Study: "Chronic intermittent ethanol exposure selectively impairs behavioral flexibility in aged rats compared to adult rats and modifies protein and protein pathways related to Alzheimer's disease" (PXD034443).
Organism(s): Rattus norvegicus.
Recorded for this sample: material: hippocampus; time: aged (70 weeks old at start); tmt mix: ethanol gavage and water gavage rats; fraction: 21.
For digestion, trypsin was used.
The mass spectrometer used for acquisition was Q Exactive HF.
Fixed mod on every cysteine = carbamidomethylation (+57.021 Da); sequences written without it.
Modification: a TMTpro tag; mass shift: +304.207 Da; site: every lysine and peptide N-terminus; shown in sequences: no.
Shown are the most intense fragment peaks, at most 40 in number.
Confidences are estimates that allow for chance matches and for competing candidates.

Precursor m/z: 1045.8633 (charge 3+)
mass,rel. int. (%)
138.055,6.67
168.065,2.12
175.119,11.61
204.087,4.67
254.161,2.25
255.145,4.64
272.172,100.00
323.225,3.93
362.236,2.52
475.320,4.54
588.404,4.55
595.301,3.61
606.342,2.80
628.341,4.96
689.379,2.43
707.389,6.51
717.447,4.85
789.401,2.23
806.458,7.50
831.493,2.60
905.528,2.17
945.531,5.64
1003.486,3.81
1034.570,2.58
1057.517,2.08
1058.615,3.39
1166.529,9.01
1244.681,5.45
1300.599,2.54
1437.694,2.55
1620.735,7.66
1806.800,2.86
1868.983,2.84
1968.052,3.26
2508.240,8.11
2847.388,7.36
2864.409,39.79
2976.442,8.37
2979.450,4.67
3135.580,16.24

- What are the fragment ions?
    175.119 y1+
  272.172 y2+
  628.341 y5+
  1003.486 y8+
  1437.694 y11+
  362.236 b1+
  475.320 b2+
  588.404 b3+
  717.447 b4+
  831.493 b5+
  945.531 b6+
  1058.615 b7+
  1244.681 b9+
  2508.240 b19+
  2864.409 b22+
  254.161 y2-H2O+
  255.145 y2-NH3+
  2847.388 b22-NH3+
  3135.580 parent+

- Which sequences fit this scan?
  GLLENNLGEPIEDFMRPYDLQDPR
How sure: high
Alternatives: nothing close